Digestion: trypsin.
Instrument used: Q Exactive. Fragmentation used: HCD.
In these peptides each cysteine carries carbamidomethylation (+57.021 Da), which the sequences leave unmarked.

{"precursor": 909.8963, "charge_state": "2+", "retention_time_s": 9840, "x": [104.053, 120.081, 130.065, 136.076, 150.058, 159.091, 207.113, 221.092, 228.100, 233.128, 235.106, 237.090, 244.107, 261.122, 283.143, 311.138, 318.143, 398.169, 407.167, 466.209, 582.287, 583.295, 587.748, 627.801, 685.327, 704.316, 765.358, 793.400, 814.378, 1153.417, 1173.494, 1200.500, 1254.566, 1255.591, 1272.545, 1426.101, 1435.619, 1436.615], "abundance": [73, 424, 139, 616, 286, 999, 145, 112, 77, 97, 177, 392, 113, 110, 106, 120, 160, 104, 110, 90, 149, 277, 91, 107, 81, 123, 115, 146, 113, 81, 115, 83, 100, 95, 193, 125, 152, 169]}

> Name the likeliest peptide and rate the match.
1. YGWTGGEIGHDVYFSM	almost certain

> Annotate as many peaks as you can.
150.058: y1, 237.090: y2, 1254.566: y11, 221.092: b2, 407.167: b3, 1173.494: b11, 1272.545: b12, 1435.619: b13, 207.113: FS-28 internal, 235.106: FS internal, 244.107: GW internal, 283.143: YF-28 internal, 311.138: YF internal, 398.169: YFS internal, 104.053: imm(M), 120.081: imm(F), 136.076: imm(Y), 159.091: imm(W), 1436.615: b13 iso1

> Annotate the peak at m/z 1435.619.
Peak m/z 1435.619 -> b13: the first 13 residues (YGWTGGEIGHDVY), charge 1+.

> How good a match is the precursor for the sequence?
theoretical_mz=909.8932; error=+3.4 ppm.

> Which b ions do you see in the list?
b2, b3, b11, b12 and b13.